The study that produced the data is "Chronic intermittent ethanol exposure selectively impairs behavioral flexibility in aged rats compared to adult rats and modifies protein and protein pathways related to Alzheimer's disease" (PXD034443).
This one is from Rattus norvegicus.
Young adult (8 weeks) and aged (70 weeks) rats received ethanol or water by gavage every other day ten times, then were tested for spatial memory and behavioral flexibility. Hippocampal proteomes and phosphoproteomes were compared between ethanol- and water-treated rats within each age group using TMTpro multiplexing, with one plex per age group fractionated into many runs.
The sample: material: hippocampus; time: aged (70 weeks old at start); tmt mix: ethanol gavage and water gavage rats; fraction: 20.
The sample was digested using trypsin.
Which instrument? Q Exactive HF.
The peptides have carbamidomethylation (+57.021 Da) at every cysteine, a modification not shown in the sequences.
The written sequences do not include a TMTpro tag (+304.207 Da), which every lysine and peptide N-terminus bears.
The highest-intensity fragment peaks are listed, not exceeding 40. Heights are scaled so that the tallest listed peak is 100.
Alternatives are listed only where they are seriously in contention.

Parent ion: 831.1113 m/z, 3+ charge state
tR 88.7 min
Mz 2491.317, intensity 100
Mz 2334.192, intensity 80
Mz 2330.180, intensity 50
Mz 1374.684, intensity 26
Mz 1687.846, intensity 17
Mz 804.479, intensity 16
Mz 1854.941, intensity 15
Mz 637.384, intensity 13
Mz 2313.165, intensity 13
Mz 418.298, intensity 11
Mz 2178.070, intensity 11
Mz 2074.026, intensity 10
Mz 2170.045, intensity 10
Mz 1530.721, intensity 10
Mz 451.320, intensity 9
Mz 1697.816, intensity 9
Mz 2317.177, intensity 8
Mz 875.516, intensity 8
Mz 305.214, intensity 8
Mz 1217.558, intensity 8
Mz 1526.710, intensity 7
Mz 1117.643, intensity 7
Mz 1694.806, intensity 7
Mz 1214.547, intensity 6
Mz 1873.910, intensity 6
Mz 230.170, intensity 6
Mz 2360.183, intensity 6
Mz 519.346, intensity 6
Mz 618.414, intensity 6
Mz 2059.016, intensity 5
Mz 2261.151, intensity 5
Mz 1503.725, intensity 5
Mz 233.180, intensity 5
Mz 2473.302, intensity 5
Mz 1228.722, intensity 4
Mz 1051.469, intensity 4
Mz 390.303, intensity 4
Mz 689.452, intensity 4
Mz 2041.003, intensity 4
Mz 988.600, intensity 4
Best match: no peptide assigned
Observed mass: 2490.312 Da